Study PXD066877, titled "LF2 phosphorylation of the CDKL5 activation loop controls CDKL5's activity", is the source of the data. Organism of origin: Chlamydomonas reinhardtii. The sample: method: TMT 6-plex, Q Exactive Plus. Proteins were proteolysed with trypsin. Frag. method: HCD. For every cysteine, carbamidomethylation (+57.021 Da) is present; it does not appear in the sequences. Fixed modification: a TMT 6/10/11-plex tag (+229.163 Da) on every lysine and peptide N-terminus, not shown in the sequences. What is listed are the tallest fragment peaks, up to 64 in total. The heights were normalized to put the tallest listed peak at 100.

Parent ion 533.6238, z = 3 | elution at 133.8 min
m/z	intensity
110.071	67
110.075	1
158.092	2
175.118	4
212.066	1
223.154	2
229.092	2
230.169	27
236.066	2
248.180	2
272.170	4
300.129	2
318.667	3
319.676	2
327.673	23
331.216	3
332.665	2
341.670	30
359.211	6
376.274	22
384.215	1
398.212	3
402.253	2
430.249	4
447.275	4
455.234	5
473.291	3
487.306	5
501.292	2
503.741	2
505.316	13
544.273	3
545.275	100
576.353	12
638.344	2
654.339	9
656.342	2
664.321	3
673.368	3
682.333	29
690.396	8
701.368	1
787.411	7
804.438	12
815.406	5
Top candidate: EADHINNAEK
ID confidence: 99%
Modified residues: only the fixed ones
Elemental formula: C62[13C]8H113N17[15N]2O23
Monoisotopic mass: 1597.8466 Da
Share of listed intensity explained: 84%
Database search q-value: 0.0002
Protein: 1,3-beta-glucan synthase (CHLRE_13g574900v5, A0A2K3CZX6)
Precursor neutral mass: 1597.850 Da
Peak identities:
110.071	imm. H
229.092	internal NN
230.169	whole tag
300.129	internal NNA
331.216	a1
332.665	b4-H2O++
341.670	b4++
359.211	b1
376.274	y1
398.212	b5++
402.253	a2
430.249	b2
455.234	b6++
487.306	y2-H2O
503.741	b7-NH3++
505.316	y2
545.275	b3
576.353	y3
654.339	a4
664.321	b4-H2O
673.368	y4-NH3
682.333	b4
690.396	y4
787.411	y5-NH3
804.438	y5